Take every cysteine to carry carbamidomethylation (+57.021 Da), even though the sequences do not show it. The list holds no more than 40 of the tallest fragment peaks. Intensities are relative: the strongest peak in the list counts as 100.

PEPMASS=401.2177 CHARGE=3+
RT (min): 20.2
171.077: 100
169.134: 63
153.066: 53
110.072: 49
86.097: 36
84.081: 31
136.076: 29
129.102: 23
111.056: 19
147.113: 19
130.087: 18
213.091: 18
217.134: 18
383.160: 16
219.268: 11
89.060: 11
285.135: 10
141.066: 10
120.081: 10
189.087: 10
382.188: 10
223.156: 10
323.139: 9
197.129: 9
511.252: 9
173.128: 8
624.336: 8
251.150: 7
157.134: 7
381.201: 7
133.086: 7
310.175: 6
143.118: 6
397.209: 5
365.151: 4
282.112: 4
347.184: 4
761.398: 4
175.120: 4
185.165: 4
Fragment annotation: 84.08 Imm-K-NH3; 86.10 Imm-L/I; 110.07 Imm-H; 120.08 Imm-F; 129.10 y1-H2O; 130.09 y1-NH3; 136.08 Imm-Y; 147.11 y1; 169.13 a2; 197.13 b2; 310.18 y2; 381.20 y6++; 382.19 internal-PFH; 397.21 y3; 511.25 y4; 624.34 y5; 761.40 y6
Call: PVPFHINSYK
Confidence: near certain
Other candidates: -
Modifications: none | Elemental formula: C58H84N14O14 | Error: +1.8 ppm | Matched intensity: 49% | Bond coverage: 7 of 9 | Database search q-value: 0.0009 | Observed mass: 1200.631 Da | Stretches of unproven order: P1-V2, P3-F4

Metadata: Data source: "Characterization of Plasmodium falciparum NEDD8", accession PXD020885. Sample from Saccharomyces cerevisiae. Sample details: strain: BY4741; material: anti-HA immunoprecipitate of cell lysate; genotype: rub1 deletion expressing HA-tagged P. falciparum NEDD8; treatment: anti-HA immunoprecipitation; medium: YPD; extract: in-gel tryptic digest. The digesting enzyme was trypsin. Tandem mass spectra were obtained on Q Exactive HF by means of HCD fragmentation.